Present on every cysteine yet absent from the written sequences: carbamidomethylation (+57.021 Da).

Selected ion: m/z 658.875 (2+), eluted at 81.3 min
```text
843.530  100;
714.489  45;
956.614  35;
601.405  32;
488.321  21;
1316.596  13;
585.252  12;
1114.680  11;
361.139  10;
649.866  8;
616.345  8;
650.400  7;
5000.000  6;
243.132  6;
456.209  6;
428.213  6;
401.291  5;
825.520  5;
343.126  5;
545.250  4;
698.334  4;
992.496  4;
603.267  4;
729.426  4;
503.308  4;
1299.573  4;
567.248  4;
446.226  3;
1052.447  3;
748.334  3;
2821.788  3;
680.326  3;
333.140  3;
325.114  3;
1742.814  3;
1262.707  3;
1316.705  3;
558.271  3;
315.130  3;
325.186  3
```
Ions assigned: 843.530 is y7, 714.489 is y6, 956.614 is y8, 601.405 is y5, 488.321 is y4, 585.252 is b6-H2O, 1114.680 is y10, 361.139 is b4, 649.866 is precursor-H2O(2+), 456.209 is b5-H2O, 401.291 is y3, 825.520 is y7-H2O, 343.126 is b4-H2O, 698.334 is b7-H2O, 603.267 is b6, 333.140 is a4
Top hit: SDGTIELLSILR
How sure: 0.99
Other contenders: none in contention
Modifications: none; Chemical formula: C57H101N15O20; Calculated monoisotopic mass: 1315.7347 Da; Residues the ladder does not order: S1-D2, G3-T4, I10-R12

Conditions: The analysed material came from Adineta vaga. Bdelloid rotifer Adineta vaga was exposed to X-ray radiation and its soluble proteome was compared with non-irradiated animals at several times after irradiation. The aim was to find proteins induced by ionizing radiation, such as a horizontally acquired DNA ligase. Conditions of this sample: material: whole animal soluble protein extract. Cleaved with trypsin. Acquired on timsTOF Pro.